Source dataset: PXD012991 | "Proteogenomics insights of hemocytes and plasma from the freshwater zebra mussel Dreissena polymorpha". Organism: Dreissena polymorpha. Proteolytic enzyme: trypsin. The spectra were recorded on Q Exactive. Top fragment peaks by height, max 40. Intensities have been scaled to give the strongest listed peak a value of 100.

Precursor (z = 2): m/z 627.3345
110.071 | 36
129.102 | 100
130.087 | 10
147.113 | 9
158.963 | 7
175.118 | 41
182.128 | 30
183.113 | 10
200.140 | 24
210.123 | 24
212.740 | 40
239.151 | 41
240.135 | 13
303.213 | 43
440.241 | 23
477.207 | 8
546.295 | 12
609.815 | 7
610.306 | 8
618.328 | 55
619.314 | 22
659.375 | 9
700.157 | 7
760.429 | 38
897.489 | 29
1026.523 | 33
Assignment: QVEHTLNEKR
P(correct): 0.99
Modified residues: none
Formula: C52H88N18O18
Explained intensity: 55%
Cleavages seen: 7 of 9
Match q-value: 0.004
Protein: cAMP-dependent protein kinase (DPMN_091467, A0A9D4R011)
Protein positions: 87-96
Annotated peaks:
- y1, 175.12
- y2, 303.21
- y4, 546.30
- y5, 659.38
- y6, 760.43
- y7, 897.49
- y8, 1026.52
- y7-H2O++, 440.24
- b2-H2O, 210.12
- b4-NH3, 477.21
- a2, 200.14
- parent-H2O++, 618.33
- immonium H, 110.07